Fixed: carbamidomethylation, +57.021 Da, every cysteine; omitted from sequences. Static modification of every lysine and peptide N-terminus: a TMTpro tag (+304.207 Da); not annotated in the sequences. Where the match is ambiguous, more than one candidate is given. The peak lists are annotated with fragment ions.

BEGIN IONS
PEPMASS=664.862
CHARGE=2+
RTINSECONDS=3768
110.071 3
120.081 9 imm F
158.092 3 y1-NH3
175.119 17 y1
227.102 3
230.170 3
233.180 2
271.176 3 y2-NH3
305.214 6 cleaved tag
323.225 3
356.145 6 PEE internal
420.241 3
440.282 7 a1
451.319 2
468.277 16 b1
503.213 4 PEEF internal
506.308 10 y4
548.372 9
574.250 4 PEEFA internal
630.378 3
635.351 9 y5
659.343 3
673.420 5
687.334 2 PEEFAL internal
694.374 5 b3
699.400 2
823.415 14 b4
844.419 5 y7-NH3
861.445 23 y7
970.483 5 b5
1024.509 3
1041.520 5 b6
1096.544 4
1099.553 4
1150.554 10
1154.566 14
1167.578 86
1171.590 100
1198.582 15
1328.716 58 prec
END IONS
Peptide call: YPEEFALR (99%)
Modified residues: only the fixed ones; Matched intensity: 43%; Bonds covered: 6 of 7; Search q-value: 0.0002; Neutral mass: 1327.709 Da; Residues the ladder does not order: P2-E3

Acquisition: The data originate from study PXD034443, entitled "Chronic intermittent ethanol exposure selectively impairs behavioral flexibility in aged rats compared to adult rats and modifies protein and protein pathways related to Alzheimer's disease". The sample comes from Rattus norvegicus. The proteins had been digested by trypsin. These spectra were measured on Q Exactive HF.